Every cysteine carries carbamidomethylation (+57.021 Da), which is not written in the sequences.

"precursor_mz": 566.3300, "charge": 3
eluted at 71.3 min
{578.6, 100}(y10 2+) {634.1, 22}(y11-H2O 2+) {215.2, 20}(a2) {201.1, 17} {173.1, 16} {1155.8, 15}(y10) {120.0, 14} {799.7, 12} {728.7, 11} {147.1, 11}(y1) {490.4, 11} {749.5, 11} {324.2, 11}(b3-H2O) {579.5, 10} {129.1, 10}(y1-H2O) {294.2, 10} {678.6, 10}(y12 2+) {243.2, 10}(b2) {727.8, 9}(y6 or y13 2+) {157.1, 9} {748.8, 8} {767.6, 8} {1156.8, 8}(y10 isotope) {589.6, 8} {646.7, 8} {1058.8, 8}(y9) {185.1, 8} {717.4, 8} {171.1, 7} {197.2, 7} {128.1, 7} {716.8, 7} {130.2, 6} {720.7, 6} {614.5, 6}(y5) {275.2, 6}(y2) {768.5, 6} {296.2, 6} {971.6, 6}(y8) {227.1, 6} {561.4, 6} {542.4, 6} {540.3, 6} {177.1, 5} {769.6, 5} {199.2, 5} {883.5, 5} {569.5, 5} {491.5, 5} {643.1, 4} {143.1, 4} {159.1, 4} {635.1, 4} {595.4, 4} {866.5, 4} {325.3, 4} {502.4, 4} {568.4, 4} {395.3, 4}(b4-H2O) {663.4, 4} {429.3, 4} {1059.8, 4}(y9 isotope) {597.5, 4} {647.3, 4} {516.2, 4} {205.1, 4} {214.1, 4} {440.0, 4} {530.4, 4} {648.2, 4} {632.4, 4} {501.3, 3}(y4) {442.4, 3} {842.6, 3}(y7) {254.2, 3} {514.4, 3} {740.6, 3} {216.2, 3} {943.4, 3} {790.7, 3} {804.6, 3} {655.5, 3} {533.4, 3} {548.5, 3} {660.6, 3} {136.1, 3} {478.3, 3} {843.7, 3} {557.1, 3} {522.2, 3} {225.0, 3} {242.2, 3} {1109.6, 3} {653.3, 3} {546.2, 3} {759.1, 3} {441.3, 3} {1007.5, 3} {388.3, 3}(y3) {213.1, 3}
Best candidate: ELVAEPSEDILLLKK - 0.99
Modifications: none
Elemental formula: C77H133N17O25
Monoisotopic mass: 1695.9659 Da
Backbone bonds with an ion: 11 of 14
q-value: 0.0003
Neutral mass: 1695.968 Da

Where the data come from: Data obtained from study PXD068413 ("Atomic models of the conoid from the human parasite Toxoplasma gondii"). Material from Toxoplasma gondii was analysed. Proteins were digested with trypsin. Source instrument: Orbitrap Eclipse. MS2 resolution: low (0.5 m/z tolerance).